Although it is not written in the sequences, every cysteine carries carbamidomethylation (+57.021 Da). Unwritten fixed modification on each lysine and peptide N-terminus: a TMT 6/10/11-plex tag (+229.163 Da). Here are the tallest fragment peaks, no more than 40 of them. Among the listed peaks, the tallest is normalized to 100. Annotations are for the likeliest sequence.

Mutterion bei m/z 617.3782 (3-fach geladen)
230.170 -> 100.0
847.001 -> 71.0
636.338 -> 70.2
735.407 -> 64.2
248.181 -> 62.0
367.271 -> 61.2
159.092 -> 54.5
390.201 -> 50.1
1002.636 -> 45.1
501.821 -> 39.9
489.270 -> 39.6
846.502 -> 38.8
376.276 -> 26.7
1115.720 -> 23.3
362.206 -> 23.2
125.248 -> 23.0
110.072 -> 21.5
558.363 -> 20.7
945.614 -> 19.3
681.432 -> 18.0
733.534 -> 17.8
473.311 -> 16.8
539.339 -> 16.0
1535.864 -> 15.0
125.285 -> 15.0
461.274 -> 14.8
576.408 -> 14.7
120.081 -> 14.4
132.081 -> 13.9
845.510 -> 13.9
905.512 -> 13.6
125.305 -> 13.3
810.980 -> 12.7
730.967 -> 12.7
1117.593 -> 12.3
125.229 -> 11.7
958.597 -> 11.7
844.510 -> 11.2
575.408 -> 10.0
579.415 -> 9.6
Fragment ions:
- 120.081: imm F
- 230.170: cleaved tag
- 362.206: a1
- 367.271: y2++
- 376.276: y1
- 390.201: b1
- 461.274: a2
- 473.311: y4++
- 489.270: b2
- 501.821: y5++
- 558.363: y6++
- 636.338: b3
- 681.432: y8++
- 730.967: y9++
- 733.534: y2
- 735.407: b4
- 905.512: b6
- 945.614: y4
- 1002.636: y5
- 1115.720: y6
- 1117.593: b8
Top candidate: CVFVIGPDKK, probability 99%
Theoretical neutral mass: 1849.1104 Da
Error: +1.3 ppm
Intensity explained: 62%
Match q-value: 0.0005
Order taken from the database: P7-D8

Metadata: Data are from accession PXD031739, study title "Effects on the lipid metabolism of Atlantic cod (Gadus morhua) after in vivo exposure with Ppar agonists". The sample is from Gadus morhua. Conditions of this sample: material: liver. Peptides were generated by digestion with trypsin. Data were collected with HCD fragmentation on Q Exactive.